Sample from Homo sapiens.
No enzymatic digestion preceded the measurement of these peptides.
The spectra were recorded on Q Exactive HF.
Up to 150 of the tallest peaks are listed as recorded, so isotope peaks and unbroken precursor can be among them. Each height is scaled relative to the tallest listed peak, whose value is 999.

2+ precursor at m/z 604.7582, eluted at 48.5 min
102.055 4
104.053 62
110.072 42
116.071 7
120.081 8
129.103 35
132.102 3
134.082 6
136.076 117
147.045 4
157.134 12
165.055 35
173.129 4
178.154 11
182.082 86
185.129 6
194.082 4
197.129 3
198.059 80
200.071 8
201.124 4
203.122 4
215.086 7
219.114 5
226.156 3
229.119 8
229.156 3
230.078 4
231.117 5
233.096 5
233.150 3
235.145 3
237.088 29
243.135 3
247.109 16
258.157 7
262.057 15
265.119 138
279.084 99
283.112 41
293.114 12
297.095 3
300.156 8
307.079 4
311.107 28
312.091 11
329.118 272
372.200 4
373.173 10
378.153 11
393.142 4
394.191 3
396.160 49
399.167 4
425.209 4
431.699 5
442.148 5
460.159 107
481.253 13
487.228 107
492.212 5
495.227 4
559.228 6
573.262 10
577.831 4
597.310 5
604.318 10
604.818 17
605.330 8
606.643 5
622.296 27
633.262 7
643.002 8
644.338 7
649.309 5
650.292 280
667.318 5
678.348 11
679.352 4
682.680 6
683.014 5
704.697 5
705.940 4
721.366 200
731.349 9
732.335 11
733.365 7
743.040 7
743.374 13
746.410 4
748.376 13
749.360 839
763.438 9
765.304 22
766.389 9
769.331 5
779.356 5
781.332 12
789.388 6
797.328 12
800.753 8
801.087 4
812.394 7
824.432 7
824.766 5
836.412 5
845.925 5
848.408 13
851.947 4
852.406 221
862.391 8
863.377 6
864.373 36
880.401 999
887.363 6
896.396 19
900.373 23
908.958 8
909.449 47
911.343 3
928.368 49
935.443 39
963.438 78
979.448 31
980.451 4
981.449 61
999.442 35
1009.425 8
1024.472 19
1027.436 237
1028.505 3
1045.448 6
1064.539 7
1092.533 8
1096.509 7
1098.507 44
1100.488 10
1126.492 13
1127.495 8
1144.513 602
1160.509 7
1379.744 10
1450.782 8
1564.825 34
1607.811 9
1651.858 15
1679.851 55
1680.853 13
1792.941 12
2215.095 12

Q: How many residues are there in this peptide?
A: Number of residues: 9.

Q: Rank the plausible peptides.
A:
1. TRNDYVMM[Oxidation]Y 99%

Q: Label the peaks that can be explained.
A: 104.053 = imm. M | 136.076 = imm. Y | 182.082 = y1 | 203.122 = int(VM-CO) | 230.078 = int(ND) | 231.117 = int(VM) | 258.157 = b2 | 265.119 = y2-CH4SO | 279.084 = int(MM[Oxidation]) | 311.107 = y2-H2O | 329.118 = y2 | 372.200 = b3 | 378.153 = int(VMM[Oxidation]) | 393.142 = int(NDY) | 396.160 = y3-CH4SO | 431.699 = b7-H2O++ | 442.148 = y3-H2O | 460.159 = y3 | 487.228 = b4 | 492.212 = int(NDYV) | 495.227 = y4-CH4SO | 559.228 = y4 | 622.296 = a5 | 633.262 = b5-NH3 | 650.292 = b5 | 721.366 = a6 | 731.349 = b6-H2O | 732.335 = b6-NH3 | 749.360 = b6 | 852.406 = a7 | 862.391 = b7-H2O | 863.377 = b7-NH3 | 880.401 = b7 | 887.363 = y7-CH4SO | 963.438 = b8-CH4SO | 999.442 = a8 | 1009.425 = b8-H2O | 1027.436 = b8